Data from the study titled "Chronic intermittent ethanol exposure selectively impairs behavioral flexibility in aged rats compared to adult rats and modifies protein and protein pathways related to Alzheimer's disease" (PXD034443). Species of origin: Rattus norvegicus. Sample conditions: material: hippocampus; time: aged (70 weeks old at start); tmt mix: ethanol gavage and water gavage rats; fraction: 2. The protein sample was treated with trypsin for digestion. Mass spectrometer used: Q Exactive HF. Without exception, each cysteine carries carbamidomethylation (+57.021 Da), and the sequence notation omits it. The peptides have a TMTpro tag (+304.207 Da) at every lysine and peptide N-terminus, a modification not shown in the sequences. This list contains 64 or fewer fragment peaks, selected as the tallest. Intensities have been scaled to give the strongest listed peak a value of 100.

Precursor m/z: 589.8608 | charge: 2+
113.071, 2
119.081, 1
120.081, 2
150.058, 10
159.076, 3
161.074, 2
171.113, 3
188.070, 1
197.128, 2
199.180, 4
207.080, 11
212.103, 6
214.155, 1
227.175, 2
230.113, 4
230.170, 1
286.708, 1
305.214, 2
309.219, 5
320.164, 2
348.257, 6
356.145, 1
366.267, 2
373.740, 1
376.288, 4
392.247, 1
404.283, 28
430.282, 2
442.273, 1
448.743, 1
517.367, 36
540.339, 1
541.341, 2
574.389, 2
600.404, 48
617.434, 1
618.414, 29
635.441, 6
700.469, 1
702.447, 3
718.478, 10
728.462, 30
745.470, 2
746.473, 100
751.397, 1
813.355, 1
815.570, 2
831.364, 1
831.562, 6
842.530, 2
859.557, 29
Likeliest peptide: VLTQLLGM
Conf.: firm, 99%
Mods: only the fixed ones; Elemental formula: C47[13C]7H96N10[15N]2O14S; Monoisotopic mass: 1177.7065 Da; Bond coverage: 7 of 7; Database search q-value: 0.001; Order not shown by the fragments: none
Assignments: y1 150.06; int. LG 171.11; int. LL-CO 199.18; y2 207.08; int. TQ-H2O 212.10; int. LL 227.18; int. TQ 230.11; cleaved tag 305.21; y3 320.16; a1 376.29; b1 404.28; b2 517.37; b3-H2O 600.40; b3 618.41; a4 718.48; b4-H2O 728.46; b4 746.47; a5 831.56; b5-NH3 842.53; b5 859.56